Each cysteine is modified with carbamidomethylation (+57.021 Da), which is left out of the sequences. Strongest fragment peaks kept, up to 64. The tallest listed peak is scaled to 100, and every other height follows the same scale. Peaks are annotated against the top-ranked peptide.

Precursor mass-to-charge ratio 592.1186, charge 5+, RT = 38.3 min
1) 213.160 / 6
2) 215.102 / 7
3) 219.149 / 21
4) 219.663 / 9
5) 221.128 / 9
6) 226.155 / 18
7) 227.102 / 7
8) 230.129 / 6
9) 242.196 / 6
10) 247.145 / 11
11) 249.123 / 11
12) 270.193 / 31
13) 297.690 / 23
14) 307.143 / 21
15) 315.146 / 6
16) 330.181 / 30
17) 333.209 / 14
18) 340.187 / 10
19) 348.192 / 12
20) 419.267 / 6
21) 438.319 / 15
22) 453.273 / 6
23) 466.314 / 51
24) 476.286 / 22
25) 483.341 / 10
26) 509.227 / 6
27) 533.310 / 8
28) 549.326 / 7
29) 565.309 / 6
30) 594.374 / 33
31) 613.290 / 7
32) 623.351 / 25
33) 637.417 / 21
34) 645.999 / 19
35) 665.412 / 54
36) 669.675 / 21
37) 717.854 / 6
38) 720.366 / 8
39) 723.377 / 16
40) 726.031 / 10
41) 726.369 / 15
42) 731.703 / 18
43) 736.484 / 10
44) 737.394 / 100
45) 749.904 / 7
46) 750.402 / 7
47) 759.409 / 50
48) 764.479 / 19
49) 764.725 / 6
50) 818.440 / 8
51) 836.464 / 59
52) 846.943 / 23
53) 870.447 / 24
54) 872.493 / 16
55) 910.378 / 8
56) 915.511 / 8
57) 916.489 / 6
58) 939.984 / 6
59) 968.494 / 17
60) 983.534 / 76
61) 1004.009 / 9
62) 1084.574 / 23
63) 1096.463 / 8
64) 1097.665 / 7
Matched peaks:
307.143,y2 +CK
533.310,y4 +LL
759.409,y6 +PE
872.493,y7 +L
549.326,y9^2+ +PK
749.904,y13^2+
846.943,y15^2+ +GH
939.984,y16^2+ +W
968.494,y17^2+ +G
645.999,y17^3+
1004.009,y18^2+ +A
669.675,y18^3+
731.703,y19^3+ +W
764.725,y20^3+ +V
270.193,b2 +RI
466.314,b4 +PV
594.374,b5 +Q
297.690,b5^2+
665.412,b6 +A
333.209,b6^2+
764.479,b7 +V
242.196,a2
438.319,a4
637.417,a6
736.484,a7
226.155,int PK
227.102,int PE
315.146,int WAG
340.187,int LPE
453.273,int LPEL
750.402,y13^2+ isotope
Best hit: RIPVQAVWAGWGHASENPKLPELLCK
ID confidence: confident, 99%
Modified residues: only the fixed ones | Theoretical neutral mass: 2955.5542 Da | Precursor error: +0.8 ppm | Precursor neutral mass: 2955.557 Da | Residues whose order the peaks leave open: R1-I2, P3-V4, G12-H13, A14-N17, P18-K19, P21-E22, C25-K26

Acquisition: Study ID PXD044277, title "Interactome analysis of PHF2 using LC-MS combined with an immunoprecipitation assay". The sample analysed here came from Homo sapiens. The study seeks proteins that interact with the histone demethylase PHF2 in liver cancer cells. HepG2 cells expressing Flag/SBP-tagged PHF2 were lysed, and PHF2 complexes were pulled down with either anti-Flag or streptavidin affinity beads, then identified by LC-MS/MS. Sample details: strain: HepG2; material: cells; genotype: overexpression of Flag/SBP-tagged PHF2; extract: streptavidin affinity pull-down; treatment: bait: Flag/SBP-PHF2. Digestion protease: trypsin. The peptide ions were fragmented by HCD; the mass spectrometer was Q Exactive.